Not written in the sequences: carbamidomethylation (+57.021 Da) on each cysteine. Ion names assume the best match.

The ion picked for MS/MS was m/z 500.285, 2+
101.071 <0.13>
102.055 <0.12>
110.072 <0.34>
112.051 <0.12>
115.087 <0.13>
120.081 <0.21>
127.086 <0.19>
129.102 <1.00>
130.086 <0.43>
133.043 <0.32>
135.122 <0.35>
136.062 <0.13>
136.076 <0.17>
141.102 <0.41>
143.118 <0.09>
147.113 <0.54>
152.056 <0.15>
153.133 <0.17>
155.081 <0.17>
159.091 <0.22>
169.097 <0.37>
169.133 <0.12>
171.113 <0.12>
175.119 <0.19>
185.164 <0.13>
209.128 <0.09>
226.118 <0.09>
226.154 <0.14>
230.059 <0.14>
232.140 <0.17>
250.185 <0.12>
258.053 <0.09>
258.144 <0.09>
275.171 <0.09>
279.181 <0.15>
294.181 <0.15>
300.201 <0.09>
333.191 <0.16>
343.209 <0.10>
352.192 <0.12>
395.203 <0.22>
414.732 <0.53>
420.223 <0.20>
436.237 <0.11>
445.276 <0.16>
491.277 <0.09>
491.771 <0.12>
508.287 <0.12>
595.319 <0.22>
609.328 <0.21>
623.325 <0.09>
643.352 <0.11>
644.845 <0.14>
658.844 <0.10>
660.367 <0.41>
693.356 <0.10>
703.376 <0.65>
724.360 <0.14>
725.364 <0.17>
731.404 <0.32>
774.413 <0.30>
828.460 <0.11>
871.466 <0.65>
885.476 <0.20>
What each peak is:
129.102: y1-H2O
130.086: y1-NH3
147.113: y1
159.091: immonium W
209.128: b2-NH3
226.154: b2
279.181: b3-H2O
333.191: y2
352.192: y6 2+
420.223: y3
436.237: y8 2+
491.277: p-H2O 2+
491.771: p-NH3 2+
703.376: y6
774.413: y7
871.466: y8
Candidate peptides: {"KPAPSVSWK": "99%"}
Modifications: none
Calculated monoisotopic mass: 998.5549 Da
Intensity explained: 37%
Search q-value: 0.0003
Protein match: Titin (Ttn, A2ASS6)
Position in protein: 21798-21806
Neutral mass: 998.555 Da
Specificity: one end was not made by the enzyme
Residues whose order the peaks leave open: P4-V6

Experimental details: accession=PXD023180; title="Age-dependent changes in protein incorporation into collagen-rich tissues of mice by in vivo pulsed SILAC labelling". This sample is of Mus musculus origin. Conditions of this sample: treatment: pulsed SILAC heavy lysine diet. Digestion enzyme: trypsin. MS/MS fragmentation: HCD.